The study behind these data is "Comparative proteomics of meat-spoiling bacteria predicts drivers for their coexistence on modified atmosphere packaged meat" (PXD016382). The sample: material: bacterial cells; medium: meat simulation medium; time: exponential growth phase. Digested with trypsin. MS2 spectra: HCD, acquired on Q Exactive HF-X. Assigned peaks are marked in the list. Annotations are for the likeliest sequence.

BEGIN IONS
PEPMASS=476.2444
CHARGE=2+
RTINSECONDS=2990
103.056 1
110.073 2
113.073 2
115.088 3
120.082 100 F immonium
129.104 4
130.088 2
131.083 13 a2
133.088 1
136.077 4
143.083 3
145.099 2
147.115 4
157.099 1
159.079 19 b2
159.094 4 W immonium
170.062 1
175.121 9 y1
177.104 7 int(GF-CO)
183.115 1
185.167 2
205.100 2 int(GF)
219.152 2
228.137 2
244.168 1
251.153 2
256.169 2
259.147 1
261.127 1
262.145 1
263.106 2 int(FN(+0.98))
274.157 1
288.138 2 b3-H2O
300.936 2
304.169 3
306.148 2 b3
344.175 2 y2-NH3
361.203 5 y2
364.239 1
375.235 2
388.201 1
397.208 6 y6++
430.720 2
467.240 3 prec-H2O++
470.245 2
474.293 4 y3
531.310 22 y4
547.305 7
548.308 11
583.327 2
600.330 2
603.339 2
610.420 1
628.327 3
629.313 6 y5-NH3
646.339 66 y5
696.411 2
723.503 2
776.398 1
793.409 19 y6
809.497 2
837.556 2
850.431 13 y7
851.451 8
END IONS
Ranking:
#1 TGFN(+0.98)GLWR - 99%
PTMs: deamidation on N4 | Molecular formula: C44H62N12O12 | Calculated mass: 950.4610 Da | Precursor error: +13.9 ppm | Matched intensity: 75% | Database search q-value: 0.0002